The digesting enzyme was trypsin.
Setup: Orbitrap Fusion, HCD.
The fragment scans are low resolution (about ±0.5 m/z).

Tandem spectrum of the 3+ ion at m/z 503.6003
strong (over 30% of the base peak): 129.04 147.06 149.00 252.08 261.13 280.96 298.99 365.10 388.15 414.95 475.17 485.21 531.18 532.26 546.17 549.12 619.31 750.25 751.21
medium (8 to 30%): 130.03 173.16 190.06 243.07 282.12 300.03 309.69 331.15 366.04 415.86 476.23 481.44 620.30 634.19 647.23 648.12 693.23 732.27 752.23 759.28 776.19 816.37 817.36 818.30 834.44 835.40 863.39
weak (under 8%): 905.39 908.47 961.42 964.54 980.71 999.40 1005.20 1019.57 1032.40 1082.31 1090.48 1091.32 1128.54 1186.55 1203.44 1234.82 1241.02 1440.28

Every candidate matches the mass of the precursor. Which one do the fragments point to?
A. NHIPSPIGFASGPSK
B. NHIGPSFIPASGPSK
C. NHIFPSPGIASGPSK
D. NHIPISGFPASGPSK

The peptide is NHIPSPIGFASGPSK (A).

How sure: confident, 99%
Identified fragments: y_1-H2O (129.04); y_1 (147.06); b_2 (252.08); y_3 (331.15); b_3 (365.10); b_3 isotope (366.04); y_4 (388.15); y_5 (475.17); y_5 isotope (476.23); b_5-H2O (531.18); y_6 (546.17); b_5 (549.12); y_7 (693.23); y_8-H2O (732.27); y_8 (750.25); y_8 isotope (751.21); b_7 (759.28); b_8 (816.37); b_8 isotope (817.36); y_9 (863.39)